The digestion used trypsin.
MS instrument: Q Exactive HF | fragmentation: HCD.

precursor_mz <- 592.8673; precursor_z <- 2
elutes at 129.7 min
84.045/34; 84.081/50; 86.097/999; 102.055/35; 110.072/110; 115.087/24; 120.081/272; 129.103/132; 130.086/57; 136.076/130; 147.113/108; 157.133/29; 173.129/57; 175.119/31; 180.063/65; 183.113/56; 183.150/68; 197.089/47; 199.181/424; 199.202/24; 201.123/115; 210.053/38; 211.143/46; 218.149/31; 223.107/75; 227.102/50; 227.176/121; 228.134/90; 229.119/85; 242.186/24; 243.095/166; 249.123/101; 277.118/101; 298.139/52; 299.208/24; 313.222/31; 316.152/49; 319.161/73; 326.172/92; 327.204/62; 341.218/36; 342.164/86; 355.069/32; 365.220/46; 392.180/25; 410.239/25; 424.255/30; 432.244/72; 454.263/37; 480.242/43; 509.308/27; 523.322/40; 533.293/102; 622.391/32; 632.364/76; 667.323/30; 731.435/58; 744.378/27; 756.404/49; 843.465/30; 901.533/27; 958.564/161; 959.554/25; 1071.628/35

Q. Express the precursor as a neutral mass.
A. Neutral mass = 2 × (m/z − 1.00728) = 1183.720 Da.

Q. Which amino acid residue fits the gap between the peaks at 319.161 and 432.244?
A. A residue mass of 113.084, that of leucine or isoleucine (L/I), matches the observed gap of 113.083.

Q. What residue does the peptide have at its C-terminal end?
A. Lysine (K)

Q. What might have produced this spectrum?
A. ILGGLVVTIGDK, 99%

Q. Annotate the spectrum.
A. 86.097: immonium L/I, 199.181: a(2), 958.564: y(10), 129.103: y(1)-H2O, 227.176: b(2), 201.123: int. VT, 147.113: y(1), 533.293: y(5), 228.134: int. LGG, 632.364: y(6), 319.161: y(3), 432.244: y(4), 327.204: int. GGLV, 731.435: y(7), 173.129: int. VT-CO, 130.086: y(1)-NH3, 183.113: int. VT-H2O, 84.081: immonium K-NH3, 341.218: b(4), 1071.628: y(11), 313.222: a(4), 901.533: y(9)